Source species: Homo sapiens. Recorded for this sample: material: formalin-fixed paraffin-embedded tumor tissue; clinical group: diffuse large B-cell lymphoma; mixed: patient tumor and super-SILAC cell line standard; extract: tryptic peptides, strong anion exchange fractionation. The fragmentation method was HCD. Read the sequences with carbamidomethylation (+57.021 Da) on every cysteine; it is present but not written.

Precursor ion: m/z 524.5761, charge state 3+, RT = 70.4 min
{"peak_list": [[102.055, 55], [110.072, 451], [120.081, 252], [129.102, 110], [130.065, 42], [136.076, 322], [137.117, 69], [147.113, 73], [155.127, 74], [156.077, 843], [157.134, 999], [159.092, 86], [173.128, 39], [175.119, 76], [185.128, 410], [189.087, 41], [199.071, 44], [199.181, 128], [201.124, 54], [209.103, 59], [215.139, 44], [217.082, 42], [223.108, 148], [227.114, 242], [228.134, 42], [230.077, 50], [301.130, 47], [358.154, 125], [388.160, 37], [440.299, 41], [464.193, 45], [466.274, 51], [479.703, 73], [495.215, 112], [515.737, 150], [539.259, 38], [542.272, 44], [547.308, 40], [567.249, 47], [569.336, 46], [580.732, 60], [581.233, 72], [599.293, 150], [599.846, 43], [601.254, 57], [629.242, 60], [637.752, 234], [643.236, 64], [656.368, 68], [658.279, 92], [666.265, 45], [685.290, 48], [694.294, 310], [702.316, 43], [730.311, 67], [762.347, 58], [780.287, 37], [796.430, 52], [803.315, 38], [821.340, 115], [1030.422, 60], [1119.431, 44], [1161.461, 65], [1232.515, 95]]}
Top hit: ALLNN[+0.9840]SHYYHMAH (probable, 95%); or ALLN[+0.9840]NSHYYHMAH (unlikely, 5%)
The site of the modification is ambiguous.
PTMs: deamidation on N5
Monoisotopic mass: 1570.6987 Da
Share of listed intensity explained: 64%
Bonds covered: 10 of 12
Order not fixed by the main ion series: A1-L2, N5-S6
Interpreted peaks for the leading candidate: 156.077: y1; 227.114: y2; 358.154: y3; 495.215: y4; 658.279: y5; 821.340: y6; 479.703: y7++; 580.732: y9++; 637.752: y10++; 694.294: y11++; 185.128: b2; 539.259: b9++; 209.103: y2-H2O; 629.242: y10-NH3++; 685.290: y11-H2O++; 157.134: a2; 228.134: internal-LN; 230.077: internal-NN[+0.9840]; 301.130: internal-HY; 388.160: internal-SHY; 464.193: internal-HYY; 601.254: internal-HYYH; 110.072: immonium H; 136.076: immonium Y; 581.233: y9++ M+1